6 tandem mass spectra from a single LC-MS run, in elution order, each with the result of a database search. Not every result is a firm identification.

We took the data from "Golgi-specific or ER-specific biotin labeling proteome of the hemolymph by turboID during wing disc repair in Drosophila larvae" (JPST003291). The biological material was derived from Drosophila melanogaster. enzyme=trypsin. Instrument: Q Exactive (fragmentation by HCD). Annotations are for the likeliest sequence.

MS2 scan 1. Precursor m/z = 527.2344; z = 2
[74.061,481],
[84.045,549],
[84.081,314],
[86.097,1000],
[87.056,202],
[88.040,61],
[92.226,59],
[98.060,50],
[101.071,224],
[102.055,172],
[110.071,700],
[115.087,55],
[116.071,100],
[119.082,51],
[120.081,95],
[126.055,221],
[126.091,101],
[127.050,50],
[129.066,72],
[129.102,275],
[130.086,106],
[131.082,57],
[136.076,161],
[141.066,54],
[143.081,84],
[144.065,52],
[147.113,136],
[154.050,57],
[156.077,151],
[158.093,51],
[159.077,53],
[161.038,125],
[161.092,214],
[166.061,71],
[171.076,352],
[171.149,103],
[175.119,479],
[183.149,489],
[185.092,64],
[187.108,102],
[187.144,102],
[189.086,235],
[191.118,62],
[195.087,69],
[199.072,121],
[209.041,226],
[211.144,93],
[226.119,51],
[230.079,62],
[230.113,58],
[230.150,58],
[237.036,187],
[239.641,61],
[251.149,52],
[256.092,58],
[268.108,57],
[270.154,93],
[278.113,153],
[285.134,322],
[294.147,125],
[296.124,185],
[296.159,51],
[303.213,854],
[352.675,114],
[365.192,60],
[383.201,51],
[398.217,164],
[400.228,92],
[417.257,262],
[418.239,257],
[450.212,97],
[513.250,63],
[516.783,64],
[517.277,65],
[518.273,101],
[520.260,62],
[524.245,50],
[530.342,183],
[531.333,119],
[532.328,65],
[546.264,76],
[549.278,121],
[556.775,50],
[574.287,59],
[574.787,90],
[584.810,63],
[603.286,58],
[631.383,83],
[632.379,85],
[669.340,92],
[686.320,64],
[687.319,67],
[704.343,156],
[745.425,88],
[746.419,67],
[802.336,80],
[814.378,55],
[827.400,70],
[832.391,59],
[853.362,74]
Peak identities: L/I immonium (86.097), H immonium (110.071), Q-17 immonium (84.045), a2 (209.041), Q immonium (101.071), b2 (237.036), y6 (704.343), y1 (156.077), y6^2 (352.675), y6-17 (687.319), y4 (520.260), y3-18 (365.192), y3 (383.201)
Rank 1: SC[+45.9877]LPSHQVH
Conf.: 45%
Other candidates: another sequence or form [55%]

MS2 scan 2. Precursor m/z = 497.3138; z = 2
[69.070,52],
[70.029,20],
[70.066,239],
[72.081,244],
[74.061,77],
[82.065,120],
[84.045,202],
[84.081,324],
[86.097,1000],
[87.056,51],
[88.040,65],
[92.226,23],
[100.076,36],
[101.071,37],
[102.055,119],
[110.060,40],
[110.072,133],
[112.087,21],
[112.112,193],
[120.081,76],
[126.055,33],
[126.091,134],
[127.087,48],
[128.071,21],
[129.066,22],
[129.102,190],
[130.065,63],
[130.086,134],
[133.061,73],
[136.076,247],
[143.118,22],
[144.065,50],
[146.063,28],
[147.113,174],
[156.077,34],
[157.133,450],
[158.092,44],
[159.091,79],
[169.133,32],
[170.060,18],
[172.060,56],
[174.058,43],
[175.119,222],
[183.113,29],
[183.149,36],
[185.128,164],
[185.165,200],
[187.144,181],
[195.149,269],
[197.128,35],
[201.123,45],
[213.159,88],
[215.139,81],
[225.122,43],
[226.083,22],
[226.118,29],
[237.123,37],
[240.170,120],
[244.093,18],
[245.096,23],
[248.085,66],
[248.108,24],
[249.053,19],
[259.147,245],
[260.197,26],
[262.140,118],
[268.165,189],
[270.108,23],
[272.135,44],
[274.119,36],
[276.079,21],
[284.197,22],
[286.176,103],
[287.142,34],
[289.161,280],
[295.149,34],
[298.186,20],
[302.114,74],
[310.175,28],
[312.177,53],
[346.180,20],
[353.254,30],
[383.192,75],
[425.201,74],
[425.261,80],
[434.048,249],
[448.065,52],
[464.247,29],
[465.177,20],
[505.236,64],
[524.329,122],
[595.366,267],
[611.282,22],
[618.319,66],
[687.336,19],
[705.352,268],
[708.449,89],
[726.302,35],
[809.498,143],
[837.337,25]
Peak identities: L/I immonium (86.097), a2 (157.133), y5 (595.366), V immonium (72.081), y1 (175.119), b3-18 (268.165), b2 (185.128), y7 (809.498), H immonium (110.072), y4 (524.329), b3 (286.176), y6 (708.449), y3 (425.261), T immonium (74.061), y2 (312.177), y1-17 (158.092), y2-17 (295.149), int(LAV) (284.197), R-17 immonium (112.087), y5^2 (298.186)
Rank 1: ALTLAVIHR
Conf.: 99%
Other candidates: none

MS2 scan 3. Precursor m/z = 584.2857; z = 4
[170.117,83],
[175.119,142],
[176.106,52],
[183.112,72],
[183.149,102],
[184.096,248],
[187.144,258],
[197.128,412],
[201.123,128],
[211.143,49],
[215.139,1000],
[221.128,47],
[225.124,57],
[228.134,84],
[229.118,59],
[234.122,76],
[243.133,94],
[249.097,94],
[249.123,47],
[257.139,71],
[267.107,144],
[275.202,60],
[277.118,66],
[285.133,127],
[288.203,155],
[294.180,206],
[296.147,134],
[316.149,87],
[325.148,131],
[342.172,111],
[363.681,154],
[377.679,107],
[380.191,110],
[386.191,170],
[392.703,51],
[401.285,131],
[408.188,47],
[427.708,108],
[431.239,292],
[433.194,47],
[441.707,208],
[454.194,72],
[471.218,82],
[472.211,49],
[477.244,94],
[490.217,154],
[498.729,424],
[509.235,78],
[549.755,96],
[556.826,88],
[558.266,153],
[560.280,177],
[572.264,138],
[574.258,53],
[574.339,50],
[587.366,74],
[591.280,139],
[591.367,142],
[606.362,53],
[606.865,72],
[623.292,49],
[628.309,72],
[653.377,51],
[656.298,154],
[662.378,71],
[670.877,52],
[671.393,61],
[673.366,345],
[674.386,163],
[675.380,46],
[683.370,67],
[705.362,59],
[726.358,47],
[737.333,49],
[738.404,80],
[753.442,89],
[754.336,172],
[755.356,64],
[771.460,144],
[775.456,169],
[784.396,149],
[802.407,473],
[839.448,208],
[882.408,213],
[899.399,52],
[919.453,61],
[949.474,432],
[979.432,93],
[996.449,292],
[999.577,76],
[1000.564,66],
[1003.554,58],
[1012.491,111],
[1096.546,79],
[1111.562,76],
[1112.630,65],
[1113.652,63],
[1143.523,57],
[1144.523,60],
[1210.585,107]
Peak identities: a2 (215.139), y6 (802.407), y7 (949.474), y5 (673.366), y3 (431.239), y2 (294.180), y4 (560.280), y6-18 (784.396), int(LEH) (380.191), y9 (1210.585), b2 (243.133), int(PLEH) (477.244), y8 (1096.546), int(ELEH) (509.235), y5^3 (225.124), y6-18^2 (392.703)
Rank 1: EIPLEHNYQNFFELEHFK
Conf.: 99%
Other candidates: none

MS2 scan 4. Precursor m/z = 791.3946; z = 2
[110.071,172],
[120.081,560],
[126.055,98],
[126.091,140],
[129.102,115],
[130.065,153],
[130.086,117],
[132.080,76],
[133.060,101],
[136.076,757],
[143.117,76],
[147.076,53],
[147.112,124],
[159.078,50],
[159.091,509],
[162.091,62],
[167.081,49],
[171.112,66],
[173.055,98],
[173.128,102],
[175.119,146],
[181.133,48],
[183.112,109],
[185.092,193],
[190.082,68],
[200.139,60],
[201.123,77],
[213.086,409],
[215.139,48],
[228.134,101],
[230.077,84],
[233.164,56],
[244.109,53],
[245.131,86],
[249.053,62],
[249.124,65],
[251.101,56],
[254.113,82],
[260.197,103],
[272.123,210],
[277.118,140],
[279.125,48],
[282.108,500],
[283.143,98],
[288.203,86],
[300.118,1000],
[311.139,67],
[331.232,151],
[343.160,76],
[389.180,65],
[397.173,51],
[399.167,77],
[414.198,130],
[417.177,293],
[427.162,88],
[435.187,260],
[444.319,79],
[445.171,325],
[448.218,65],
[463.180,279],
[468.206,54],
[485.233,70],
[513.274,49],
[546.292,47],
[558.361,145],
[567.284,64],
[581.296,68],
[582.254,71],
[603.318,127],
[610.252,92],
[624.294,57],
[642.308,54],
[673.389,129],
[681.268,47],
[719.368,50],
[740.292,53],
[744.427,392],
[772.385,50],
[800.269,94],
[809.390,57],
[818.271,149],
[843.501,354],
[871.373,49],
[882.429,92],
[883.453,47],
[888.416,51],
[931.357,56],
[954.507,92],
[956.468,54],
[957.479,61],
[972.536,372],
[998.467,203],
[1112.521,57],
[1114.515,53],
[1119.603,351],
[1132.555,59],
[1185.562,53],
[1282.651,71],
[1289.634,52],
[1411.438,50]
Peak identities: b3 (300.118), Y immonium (136.076), F immonium (120.081), b3-18 (282.108), b2 (213.086), y7 (744.427), y9 (972.536), y8 (843.501), y10 (1119.603), b4-18 (445.171), b4 (463.180), a4 (435.187), a3 (272.123), a2 (185.092), y3 (331.232), y5 (558.361), int(FE) (277.118), int(ADNL) (414.198), y6 (673.389), y1 (147.112), y1-17 (130.086), y1-18 (129.102), y2 (260.197), int(NL) (228.134), int(YF-28) (283.143), b5 (610.252), int(DN) (230.077), y4 (444.319), int(DNL) (343.160), int(VA-28) (143.117), a5 (582.254), y11 (1282.651), int(YF) (311.139), int(VA) (171.112), int(FE-28) (249.124), int(NL-28) (200.139), int(SY) (251.101)
Rank 1: [+26.0157]-EGSYFEVADNLALK
Conf.: 90%
Other candidates: none

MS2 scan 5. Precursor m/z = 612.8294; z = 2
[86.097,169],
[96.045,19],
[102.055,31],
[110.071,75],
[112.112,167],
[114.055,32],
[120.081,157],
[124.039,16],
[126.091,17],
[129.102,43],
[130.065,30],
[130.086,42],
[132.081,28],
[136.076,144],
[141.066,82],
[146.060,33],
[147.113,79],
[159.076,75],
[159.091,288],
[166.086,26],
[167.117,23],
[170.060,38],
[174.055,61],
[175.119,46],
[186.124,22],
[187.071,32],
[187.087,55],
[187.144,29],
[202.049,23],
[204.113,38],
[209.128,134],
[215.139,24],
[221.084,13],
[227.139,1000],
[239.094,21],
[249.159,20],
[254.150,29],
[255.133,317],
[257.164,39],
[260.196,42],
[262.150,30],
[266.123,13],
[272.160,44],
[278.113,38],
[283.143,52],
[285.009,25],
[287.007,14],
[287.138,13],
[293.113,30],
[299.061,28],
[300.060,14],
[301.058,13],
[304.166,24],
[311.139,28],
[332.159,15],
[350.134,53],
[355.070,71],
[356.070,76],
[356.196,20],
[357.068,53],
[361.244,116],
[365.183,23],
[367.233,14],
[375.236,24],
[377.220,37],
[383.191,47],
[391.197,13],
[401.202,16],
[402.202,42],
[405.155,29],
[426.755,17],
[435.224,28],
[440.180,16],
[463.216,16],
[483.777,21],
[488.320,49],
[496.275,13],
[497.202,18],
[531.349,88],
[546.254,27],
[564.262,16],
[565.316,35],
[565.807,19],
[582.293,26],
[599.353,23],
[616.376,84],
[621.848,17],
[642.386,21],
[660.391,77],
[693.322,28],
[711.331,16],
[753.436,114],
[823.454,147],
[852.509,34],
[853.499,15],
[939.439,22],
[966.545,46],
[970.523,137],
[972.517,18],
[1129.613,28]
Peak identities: a2 (227.139), b2 (255.133), L/I immonium (86.097), F immonium (120.081), y7 (823.454), Y immonium (136.076), y8 (970.523), y3 (361.244), y5 (531.349), y1 (147.113), y6 (660.391), int(EG-28) (159.076), int(YEG) (350.134), int(FY-28) (283.143), int(GIT) (272.160), y1-18 (129.102), y1-17 (130.086), b3 (402.202), y2 (260.196), int(EG) (187.071), a1 (114.055), E immonium (102.055), int(YE) (293.113), int(GIT-18) (254.150), int(IT-28) (187.144), int(FY) (311.139), int(IT) (215.139), y6-18 (642.386), int(FYEG) (497.202), int(FYE) (440.180), int(YEGI) (463.216), int(EGIT) (401.202)
Rank 1: [+26.0157]-DLFYEGITIK
Conf.: 85%
Other candidates: another sequence or form [15%]

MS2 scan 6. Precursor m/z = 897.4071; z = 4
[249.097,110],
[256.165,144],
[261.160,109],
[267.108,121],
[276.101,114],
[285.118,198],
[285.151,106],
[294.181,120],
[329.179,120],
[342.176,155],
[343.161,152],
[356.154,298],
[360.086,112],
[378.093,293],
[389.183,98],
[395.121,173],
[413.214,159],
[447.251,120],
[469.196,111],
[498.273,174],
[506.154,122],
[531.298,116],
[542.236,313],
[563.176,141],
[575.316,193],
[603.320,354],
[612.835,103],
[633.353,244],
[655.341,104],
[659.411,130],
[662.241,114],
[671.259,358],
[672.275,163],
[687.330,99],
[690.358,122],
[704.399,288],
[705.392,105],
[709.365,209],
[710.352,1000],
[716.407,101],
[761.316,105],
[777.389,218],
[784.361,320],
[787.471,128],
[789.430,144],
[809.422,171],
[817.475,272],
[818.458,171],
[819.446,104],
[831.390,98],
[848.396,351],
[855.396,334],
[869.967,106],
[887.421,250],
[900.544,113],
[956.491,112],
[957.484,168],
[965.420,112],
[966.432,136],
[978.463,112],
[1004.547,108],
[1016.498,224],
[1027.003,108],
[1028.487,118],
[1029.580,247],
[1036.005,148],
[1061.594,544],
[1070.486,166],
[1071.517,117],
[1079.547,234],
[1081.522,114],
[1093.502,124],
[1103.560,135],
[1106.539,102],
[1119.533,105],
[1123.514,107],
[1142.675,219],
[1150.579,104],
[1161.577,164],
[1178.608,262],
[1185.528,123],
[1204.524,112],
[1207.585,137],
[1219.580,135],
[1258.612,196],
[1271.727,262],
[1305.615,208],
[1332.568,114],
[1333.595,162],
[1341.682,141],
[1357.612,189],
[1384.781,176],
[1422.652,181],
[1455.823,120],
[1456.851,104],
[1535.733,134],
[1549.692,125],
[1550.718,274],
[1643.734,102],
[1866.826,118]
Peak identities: y7 (855.396), y6 (784.361), y4 (542.236), y3 (356.154), b3 (378.093), y2 (285.118), b23-18^2 (1357.612), y9 (1070.486), b5 (563.176), y8-17 (966.432), y10 (1185.528), b4 (506.154), y2-18 (267.108), y11 (1332.568), b6 (662.241), b3-18 (360.086), y19^2 (1204.524), b7 (761.316), y28^3 (1119.533)
Rank 1: DDM[+15.9949]QGVVLPAHYEIHPWSYFDSQALEWAEH
Conf.: 99%
Other candidates: none